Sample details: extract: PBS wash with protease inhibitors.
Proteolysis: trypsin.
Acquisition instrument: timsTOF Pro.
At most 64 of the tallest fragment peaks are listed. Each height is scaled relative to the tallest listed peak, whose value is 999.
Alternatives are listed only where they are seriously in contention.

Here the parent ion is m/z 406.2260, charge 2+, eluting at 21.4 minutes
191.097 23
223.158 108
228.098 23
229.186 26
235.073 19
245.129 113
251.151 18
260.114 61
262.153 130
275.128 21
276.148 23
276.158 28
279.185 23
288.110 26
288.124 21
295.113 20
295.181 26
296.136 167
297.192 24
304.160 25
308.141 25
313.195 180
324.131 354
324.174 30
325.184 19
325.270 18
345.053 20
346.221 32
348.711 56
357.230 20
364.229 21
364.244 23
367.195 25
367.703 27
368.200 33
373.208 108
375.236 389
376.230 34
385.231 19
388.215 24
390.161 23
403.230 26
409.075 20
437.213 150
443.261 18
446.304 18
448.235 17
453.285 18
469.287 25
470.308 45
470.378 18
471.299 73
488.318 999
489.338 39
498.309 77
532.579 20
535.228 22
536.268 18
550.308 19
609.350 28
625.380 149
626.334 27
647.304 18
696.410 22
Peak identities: 488.318 = y4; 375.236 = y3; 324.131 = b3; 313.195 = y5²⁺; 296.136 = a3; 437.213 = b4; 625.380 = y5; 262.153 = y2; 245.129 = y2-NH3; 223.158 = HL-CO internal; 471.299 = y4-NH3; 348.711 = y6²⁺; 470.308 = y4-H2O; 696.410 = y6; 357.230 = y3-H2O; 550.308 = b5; 251.151 = HL internal
Potential peptides:
* [Formyl]-SAHLISR - 0.85
Molecular formula: C34H58N12O11 | Calculated mass: 810.4348 Da | Cleavages seen: 5 of 6 | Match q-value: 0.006